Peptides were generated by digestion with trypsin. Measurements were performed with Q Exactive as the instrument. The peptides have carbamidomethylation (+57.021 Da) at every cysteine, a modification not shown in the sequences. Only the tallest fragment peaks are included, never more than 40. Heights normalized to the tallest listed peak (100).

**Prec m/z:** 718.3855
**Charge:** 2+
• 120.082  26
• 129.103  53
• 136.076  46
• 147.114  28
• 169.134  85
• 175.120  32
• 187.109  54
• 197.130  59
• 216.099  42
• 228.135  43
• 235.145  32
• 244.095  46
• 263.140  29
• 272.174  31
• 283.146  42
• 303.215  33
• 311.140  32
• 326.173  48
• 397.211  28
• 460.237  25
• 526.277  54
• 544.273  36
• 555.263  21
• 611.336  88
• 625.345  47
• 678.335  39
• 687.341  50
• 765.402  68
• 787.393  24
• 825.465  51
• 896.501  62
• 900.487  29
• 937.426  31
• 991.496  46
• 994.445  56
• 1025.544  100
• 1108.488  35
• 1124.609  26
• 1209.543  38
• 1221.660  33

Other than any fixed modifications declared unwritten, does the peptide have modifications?
None.

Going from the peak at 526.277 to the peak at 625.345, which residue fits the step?
Taking the difference yields 99.068, in agreement with valine (V), residue mass 99.068.

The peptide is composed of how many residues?
Residue count: 14.

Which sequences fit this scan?
#1 DVPVEASIVGHNAK (confidence 0.99)

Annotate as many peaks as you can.
- y1-H2O, 129.103
- y1, 147.114
- a2, 187.109
- internal PVE, 326.173
- internal PVEA, 397.211
- y5, 526.277
- y12^2, 611.336
- y6, 625.345
- y8, 825.465
- y9, 896.501
- y10, 1025.544
- y11, 1124.609
- y12, 1221.660

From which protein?
Ferredoxin-dependent glutamate synthase 2, chloroplastic (GLU2, Q9T0P4), residues 216 to 229 (shared; other genes: 1).